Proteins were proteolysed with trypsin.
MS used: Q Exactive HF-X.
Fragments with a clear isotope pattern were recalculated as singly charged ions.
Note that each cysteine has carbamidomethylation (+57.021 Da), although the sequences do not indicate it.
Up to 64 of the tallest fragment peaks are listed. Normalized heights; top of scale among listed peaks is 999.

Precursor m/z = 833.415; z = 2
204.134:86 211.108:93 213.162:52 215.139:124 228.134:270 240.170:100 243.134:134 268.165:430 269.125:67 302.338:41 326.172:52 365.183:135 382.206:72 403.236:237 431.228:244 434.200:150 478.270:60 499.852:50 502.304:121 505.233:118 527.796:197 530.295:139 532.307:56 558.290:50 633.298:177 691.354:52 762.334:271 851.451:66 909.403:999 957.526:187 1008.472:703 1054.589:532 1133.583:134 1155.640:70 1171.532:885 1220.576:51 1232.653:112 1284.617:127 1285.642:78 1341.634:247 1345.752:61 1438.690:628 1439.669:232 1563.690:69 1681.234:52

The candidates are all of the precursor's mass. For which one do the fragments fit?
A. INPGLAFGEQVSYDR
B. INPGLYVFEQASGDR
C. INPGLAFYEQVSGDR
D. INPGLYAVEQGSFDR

INPGLYVFEQASGDR, choice B.

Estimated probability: 99%
Peak labels:
- 211.108: b2-NH3
- 228.134: b2
- 268.165: int(PGL)
- 269.125: int(NPG)
- 365.183: b4-NH3
- 382.206: b4
- 431.228: int(PGLY)
- 434.200: y4
- 478.270: b5-NH3
- 505.233: y5
- 530.295: int(PGLYV)
- 633.298: y6
- 762.334: y7
- 909.403: y8
- 1008.472: y9
- 1171.532: y10
- 1284.617: y11
- 1341.634: y12
- 1438.690: y13